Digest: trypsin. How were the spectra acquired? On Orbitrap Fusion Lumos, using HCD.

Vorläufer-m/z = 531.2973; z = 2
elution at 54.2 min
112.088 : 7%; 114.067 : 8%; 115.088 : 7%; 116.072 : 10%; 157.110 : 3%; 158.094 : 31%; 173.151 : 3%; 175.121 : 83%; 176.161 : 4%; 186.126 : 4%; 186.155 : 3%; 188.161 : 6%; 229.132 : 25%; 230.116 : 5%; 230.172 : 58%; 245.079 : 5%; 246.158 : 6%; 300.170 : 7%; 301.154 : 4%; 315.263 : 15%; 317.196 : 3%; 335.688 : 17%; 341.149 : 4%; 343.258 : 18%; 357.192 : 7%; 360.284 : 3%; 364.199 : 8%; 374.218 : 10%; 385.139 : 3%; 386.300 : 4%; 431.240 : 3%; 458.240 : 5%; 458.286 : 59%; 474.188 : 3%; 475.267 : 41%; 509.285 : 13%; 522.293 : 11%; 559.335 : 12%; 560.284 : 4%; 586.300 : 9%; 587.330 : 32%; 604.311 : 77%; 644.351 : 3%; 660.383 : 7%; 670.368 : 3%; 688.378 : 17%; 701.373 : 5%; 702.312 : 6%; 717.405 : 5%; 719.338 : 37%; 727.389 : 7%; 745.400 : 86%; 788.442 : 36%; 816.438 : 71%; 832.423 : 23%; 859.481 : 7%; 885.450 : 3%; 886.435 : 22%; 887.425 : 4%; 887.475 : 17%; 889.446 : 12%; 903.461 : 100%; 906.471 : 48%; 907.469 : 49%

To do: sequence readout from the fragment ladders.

The 2+ precursor at m/z 531.2973 corresponds to a neutral mass of 1060.580 Da.

y ladder, starting at 19.018 for water plus a proton, read from the C-terminus:
y1 175.121: +156.103 = R
y2 246.158: +71.037 = A
y3 317.196: +71.038 = A
y4 374.218: +57.022 = G
y5 475.267: +101.049 = T
y6 604.311: +129.044 = E
y7 719.338: +115.027 = D
From the final y ion to the full peptide (MH+): 342.25 = L/I with the terminal +229.16

The b-ion series, read from the N-terminus, with a start of 1.007 (one proton):
b1 343.258: +342.251 = L/I with the terminal +229.16
b2 458.286: +115.028 = D
b3 587.330: +129.044 = E
b4 688.378: +101.048 = T
b5 745.400: +57.022 = G
b6 816.438: +71.038 = A
b7 887.475: +71.037 = A
MH+ minus water minus the last b ion: 156.10 = R

It matches [TMT6plex]-LDETGAAR, which is 1060.572 Da by calculation. Caveat: nothing in these steps tells L from I.

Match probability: 99%
Assignments:
y1: 175.121
y2: 246.158
y3: 317.196
y4: 374.218
y5: 475.267
y6: 604.311
y7: 719.338
b1: 343.258
b2: 458.286
b3: 587.330
b4: 688.378
b5: 745.400
b6: 816.438
b7: 887.475
y1-H2O: 157.110
y1-NH3: 158.094
y2-NH3: 229.132
y3-NH3: 300.170
y4-NH3: 357.192
y5-NH3: 458.240
y6-H2O: 586.300
y7-NH3: 702.312
b4-H2O: 670.368
b5-H2O: 727.389
a1: 315.263
a3: 559.335
a4: 660.383
a5: 717.405
a6: 788.442
a7: 859.481
precursor-H2O++: 522.293
internal TGA: 230.116
internal DE: 245.079
internal TGAA: 301.154
Imm-R-NH3: 112.088
tag ion: 230.172